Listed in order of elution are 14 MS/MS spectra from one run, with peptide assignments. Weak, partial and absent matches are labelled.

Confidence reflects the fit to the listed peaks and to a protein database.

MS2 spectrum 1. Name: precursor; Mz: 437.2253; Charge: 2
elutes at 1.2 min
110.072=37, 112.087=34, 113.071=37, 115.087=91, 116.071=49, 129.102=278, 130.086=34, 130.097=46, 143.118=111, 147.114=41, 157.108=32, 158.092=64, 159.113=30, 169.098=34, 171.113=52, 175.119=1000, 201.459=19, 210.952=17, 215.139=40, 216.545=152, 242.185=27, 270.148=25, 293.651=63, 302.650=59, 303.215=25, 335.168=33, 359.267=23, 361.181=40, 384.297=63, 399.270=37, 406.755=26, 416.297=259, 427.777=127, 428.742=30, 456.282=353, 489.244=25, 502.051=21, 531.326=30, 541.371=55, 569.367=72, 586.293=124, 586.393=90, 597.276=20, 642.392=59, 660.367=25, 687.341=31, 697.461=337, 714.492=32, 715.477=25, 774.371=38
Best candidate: VSTPQADR
Probability correct: 95%
Lower-ranked matches: n/a
Matched intensity: 36% | From protein: Large ribosomal subunit protein uL18c (LOC100822205, I1GLD7)
Assignments:
- 175.119: y1
- 361.181: y3
- 489.244: y4
- 586.293: y5
- 293.651: y5++
- 687.341: y6
- 774.371: y7
- 157.108: y1-H2O
- 158.092: y1-NH3
- 335.168: y6-H2O++
- 169.098: b2-H2O
- 270.148: b3-H2O
- 159.113: a2
- 112.087: R-NH3 immonium

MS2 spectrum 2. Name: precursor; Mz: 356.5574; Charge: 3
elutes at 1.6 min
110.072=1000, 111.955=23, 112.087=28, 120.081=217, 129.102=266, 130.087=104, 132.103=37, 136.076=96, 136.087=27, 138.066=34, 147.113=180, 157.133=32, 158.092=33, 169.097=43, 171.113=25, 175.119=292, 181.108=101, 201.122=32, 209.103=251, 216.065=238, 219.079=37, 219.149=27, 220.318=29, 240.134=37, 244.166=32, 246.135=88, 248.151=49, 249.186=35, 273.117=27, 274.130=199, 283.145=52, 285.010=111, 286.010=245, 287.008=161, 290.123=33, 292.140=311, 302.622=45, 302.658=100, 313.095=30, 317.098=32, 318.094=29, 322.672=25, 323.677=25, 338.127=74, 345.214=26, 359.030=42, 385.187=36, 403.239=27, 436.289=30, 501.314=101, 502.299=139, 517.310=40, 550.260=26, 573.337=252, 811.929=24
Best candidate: not identified

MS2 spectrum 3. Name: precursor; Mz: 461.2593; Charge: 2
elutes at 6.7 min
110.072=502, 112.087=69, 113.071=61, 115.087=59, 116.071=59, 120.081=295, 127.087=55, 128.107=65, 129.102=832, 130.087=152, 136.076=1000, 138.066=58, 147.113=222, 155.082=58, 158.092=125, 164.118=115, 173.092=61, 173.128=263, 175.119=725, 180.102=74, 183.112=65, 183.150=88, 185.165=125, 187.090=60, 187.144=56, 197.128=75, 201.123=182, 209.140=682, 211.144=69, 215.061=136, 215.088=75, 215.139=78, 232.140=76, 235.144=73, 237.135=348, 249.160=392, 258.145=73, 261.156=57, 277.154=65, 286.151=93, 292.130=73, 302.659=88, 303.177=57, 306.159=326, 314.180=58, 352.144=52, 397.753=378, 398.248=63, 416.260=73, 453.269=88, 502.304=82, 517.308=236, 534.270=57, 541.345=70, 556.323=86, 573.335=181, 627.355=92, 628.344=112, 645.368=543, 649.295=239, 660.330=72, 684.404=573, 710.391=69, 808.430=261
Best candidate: IYQTLQR
Probability correct: 90%
Lower-ranked matches: n/a
Matched intensity: 34% | From protein: isoleucine--tRNA ligase (LOC100843664, A0A0Q3FRE1)
Assignments:
- 175.119: y1
- 303.177: y2
- 416.260: y3
- 517.308: y4
- 645.368: y5
- 808.430: y6
- 277.154: b2
- 158.092: y1-NH3
- 286.151: y2-NH3
- 398.248: y3-H2O
- 627.355: y5-H2O
- 628.344: y5-NH3
- 314.180: y5-H2O++
- 249.160: a2
- 112.087: R-NH3 immonium
- 136.076: Y immonium

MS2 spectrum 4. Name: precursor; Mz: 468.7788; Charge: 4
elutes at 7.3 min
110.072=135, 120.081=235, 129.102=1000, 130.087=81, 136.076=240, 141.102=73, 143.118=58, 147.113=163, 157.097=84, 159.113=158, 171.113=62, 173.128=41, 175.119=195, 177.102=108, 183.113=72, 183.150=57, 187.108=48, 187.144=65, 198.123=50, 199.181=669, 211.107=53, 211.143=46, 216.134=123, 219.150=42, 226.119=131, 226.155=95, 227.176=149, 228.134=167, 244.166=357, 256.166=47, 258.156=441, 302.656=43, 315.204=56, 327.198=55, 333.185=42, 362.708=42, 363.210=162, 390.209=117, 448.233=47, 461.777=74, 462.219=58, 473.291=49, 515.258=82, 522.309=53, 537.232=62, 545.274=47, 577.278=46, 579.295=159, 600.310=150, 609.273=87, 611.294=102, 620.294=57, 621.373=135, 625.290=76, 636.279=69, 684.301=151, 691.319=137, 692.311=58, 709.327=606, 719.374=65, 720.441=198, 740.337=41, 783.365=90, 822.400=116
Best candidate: no reliable match

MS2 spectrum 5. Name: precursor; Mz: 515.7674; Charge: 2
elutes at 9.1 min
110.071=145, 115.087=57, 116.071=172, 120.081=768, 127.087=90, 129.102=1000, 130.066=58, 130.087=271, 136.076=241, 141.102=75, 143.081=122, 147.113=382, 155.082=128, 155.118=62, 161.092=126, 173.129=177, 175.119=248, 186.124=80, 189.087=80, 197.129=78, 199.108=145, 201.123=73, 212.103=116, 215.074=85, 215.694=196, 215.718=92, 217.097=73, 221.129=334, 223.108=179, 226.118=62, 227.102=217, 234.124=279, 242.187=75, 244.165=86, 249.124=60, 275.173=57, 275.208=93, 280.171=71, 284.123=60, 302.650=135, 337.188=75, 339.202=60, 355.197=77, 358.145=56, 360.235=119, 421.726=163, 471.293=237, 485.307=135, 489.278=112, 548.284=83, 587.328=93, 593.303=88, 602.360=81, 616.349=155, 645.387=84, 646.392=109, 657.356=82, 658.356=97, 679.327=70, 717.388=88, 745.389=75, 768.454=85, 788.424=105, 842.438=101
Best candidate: STPEMPIQK
Probability correct: 95%
Lower-ranked matches: n/a
Matched intensity: 27% | From protein: Beta-amylase (BRADI_1g25440v3, I1GTP8)
Assignments:
- 147.113: y1
- 275.173: y2
- 485.307: y4
- 616.349: y5
- 745.389: y6
- 842.438: y7
- 421.726: y7++
- 189.087: b2
- 129.102: y1-H2O
- 130.087: y1-NH3
- 161.092: a2
Likely also present: KSVGDLGPADLEGKR (3+), giving y1 175.119, y3 360.235, y4 489.278, y5 602.360, b7 657.356, y6 717.388, y7 788.424

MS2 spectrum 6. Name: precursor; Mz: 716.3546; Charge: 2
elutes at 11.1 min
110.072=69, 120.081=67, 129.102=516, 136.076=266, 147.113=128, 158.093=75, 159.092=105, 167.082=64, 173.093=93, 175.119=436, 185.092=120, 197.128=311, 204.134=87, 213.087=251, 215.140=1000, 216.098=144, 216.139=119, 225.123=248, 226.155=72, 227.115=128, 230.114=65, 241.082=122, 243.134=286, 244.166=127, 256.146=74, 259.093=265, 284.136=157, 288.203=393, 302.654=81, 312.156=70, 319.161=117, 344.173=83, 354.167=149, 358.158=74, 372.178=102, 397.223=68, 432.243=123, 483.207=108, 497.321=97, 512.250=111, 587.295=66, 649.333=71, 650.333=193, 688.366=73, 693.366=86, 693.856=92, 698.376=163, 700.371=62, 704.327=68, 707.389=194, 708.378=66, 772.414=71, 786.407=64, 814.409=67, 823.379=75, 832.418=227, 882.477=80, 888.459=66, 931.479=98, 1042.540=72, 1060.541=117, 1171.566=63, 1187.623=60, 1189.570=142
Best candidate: ELEEMGVPVDSVK
Probability correct: 70%
Lower-ranked matches: n/a
Assignments:
- 147.113: y1
- 931.479: y9
- 1060.541: y10
- 1189.570: y11
- 243.134: b2
- 372.178: b3
- 129.102: y1-H2O
- 1042.540: y10-H2O
- 1171.566: y11-H2O
- 225.123: b2-H2O
- 354.167: b3-H2O
- 483.207: b4-H2O
- 215.140: a2
- 312.156: int. PVD

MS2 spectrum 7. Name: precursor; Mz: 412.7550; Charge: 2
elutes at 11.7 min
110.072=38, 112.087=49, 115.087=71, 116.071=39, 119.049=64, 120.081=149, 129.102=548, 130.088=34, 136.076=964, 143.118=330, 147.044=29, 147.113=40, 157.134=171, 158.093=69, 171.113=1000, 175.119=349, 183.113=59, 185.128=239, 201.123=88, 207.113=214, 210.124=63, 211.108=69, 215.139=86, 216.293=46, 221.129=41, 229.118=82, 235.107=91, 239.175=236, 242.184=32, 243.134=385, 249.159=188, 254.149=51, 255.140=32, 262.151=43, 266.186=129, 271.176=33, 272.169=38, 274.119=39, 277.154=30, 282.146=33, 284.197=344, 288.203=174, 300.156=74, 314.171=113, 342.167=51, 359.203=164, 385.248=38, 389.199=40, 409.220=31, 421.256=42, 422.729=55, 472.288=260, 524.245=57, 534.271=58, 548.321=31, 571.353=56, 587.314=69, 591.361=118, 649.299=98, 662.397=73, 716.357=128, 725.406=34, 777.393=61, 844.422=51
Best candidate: unassigned

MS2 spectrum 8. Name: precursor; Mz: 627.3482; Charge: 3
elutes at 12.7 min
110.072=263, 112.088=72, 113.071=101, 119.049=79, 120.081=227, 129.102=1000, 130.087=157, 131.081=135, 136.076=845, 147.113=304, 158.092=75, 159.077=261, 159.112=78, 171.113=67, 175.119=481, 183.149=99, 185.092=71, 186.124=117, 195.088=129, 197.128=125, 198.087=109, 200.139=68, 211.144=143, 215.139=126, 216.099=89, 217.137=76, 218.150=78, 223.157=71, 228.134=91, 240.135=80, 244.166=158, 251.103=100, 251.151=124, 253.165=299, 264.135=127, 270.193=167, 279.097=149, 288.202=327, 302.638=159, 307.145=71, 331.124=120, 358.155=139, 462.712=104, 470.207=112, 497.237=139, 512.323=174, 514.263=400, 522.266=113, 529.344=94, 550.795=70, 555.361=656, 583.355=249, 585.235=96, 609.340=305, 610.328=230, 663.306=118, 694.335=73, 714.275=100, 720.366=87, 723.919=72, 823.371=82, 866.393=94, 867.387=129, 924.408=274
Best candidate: not identified

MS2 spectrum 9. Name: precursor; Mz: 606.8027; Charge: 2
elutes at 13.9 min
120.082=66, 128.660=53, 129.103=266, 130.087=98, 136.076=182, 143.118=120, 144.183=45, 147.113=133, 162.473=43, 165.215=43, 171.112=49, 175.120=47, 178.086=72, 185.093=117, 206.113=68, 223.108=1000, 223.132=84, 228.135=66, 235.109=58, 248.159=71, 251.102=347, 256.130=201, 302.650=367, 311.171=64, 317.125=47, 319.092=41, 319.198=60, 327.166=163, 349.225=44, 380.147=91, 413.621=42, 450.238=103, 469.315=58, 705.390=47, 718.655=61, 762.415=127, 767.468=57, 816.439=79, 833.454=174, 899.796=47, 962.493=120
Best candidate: no peptide assigned

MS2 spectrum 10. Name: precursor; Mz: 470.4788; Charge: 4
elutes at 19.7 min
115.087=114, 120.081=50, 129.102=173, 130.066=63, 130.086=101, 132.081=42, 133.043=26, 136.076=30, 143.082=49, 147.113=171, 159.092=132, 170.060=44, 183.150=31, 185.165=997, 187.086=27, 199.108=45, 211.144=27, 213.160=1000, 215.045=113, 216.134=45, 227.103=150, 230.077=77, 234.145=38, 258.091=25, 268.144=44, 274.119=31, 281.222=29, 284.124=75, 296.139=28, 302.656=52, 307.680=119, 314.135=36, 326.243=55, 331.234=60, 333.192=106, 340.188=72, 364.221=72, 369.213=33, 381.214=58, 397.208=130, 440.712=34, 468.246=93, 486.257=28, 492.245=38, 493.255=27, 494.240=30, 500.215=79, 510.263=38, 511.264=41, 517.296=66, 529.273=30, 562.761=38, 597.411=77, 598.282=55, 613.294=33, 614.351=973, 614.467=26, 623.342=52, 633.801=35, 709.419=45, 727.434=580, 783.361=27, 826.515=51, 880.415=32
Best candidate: unidentified

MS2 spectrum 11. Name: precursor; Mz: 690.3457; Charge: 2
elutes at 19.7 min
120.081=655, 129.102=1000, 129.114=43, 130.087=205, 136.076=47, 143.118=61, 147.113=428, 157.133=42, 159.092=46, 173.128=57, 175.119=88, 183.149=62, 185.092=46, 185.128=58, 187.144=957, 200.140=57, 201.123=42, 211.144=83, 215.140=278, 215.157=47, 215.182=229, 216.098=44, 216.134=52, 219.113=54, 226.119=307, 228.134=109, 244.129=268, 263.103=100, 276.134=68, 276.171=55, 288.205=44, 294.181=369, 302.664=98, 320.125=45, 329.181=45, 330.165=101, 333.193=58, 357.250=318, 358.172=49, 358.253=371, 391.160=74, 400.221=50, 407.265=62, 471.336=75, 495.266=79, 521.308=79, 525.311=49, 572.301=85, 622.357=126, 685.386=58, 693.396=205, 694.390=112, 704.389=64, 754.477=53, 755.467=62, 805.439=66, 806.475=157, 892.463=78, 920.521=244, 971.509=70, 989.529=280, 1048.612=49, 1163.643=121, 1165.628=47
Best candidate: AGFDPSTSSLEIR
Probability correct: 95%
Lower-ranked matches: n/a
Matched intensity: 18% | From protein: pyridoxal kinase (LOC100842691, A0A0Q3EEA6)
Assignments:
- 175.119: y1
- 288.205: y2
- 704.389: y6
- 805.439: y7
- 892.463: y8
- 989.529: y9
- 495.266: y9++
- 276.134: b3
- 391.160: b4
- 400.221: y3-NH3
- 971.509: y9-H2O
- 120.081: F immonium
- 129.114: R immonium
Likely also present: TLDKNLATNLFK (2+), giving y1 147.113, b2 215.140, y2 294.181, b3 330.165, y3 407.265, y4 521.308, b5 572.301, y5 622.357, b6 685.386, y6 693.396, y7 806.475, y8 920.521, y9 1048.612, y10 1163.643

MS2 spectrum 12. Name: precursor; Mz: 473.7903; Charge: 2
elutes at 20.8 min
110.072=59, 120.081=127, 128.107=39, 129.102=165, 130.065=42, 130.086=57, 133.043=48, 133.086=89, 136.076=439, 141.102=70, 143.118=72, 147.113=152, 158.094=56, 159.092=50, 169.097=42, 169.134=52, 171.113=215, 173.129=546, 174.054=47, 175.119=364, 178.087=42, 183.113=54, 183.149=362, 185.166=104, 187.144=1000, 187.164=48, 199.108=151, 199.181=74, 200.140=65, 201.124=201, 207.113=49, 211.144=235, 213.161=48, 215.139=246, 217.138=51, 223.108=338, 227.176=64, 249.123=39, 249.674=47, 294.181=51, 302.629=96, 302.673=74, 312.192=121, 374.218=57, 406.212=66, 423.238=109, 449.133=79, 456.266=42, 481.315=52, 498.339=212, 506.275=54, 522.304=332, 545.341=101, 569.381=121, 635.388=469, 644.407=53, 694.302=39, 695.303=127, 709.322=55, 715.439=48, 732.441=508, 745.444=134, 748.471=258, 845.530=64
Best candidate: TPIIVFTR
Probability correct: 95%
Lower-ranked matches: n/a
Matched intensity: 26% | From protein: Pyruvate kinase (LOC100830749, I1I6C4)
Assignments:
- 175.119: y1
- 423.238: y3
- 522.304: y4
- 635.388: y5
- 748.471: y6
- 845.530: y7
- 199.108: b2
- 312.192: b3
- 158.094: y1-NH3
- 406.212: y3-NH3
- 294.181: b3-H2O
- 171.113: a2
- 120.081: F immonium

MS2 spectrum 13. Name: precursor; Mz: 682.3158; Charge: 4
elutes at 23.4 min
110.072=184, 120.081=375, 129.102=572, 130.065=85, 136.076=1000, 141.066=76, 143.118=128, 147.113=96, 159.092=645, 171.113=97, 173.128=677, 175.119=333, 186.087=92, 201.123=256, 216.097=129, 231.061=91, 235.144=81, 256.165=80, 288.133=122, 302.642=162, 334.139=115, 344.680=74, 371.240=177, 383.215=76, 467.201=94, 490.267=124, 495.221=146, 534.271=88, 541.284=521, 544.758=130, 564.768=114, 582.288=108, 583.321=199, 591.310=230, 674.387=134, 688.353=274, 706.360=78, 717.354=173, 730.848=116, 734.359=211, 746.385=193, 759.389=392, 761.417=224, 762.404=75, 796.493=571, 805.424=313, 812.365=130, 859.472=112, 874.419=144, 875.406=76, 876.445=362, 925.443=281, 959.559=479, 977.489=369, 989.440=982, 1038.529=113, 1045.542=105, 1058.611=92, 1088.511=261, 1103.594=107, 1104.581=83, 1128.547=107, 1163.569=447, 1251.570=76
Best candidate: ANSGHPGLPM[+15.9949]GC[+57.0215]APMGHILYDEVMR
Probability correct: 65%
Lower-ranked matches: ANSGHPGLPMGC[+57.0215]APM[+15.9949]GHILYDEVMR [25%]
From protein: transketolase (LOC100837200, I1H1V5)
Assignments for the leading candidate:
- 175.119: y1
- 534.271: y4
- 812.365: y6
- 925.443: y7
- 1038.529: y8
- 730.848: y12++
- 186.087: b2
- 467.201: b5
- 734.359: b8
- 706.360: a8
- 110.072: H immonium
- 136.076: Y immonium
Likely also present: AVFGEIYPDPVR (2+), giving b2 171.113, y3 371.240, y5 583.321, y6 746.385, y7 859.472

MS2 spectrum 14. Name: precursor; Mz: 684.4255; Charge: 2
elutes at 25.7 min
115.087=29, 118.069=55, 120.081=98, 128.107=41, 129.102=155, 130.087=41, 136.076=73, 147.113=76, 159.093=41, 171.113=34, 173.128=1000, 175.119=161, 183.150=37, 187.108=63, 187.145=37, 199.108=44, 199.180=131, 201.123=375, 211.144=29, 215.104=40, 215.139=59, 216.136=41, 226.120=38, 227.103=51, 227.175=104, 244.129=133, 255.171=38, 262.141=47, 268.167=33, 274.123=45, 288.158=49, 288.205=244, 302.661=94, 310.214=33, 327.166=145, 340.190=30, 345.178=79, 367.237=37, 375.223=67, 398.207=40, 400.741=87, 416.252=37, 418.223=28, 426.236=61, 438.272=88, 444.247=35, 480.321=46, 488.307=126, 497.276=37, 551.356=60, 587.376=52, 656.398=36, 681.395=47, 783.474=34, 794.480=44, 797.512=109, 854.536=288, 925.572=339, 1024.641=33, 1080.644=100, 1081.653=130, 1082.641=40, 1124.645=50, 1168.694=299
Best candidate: LILLDRLNELR
Probability correct: 50%
Lower-ranked matches: n/a
Assignments:
- 175.119: y1
- 288.205: y2
- 400.741: y6++
- 227.175: b2
- 1080.644: b9
- 1124.645: y9-NH3
- 199.180: a2
- 1081.653: b9 M+1

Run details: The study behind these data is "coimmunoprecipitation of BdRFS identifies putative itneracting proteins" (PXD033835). The sample originates from Brachypodium distachyon. Co-IP eluates run briefly on 12.5% SDS-PAGE, excised as single band, reduced, alkylated, in-gel trypsin digested; nanoLC on C18 PepMap 25 cm, 30 min gradient; Q Exactive HF-X top-15 DDA with HCD. Experimental condition: material: leaf; health: healthy; extract: co-immunoprecipitation eluate, in-gel trypsin digest. Digestion of the proteins employed trypsin. MS/MS fragmentation: HCD.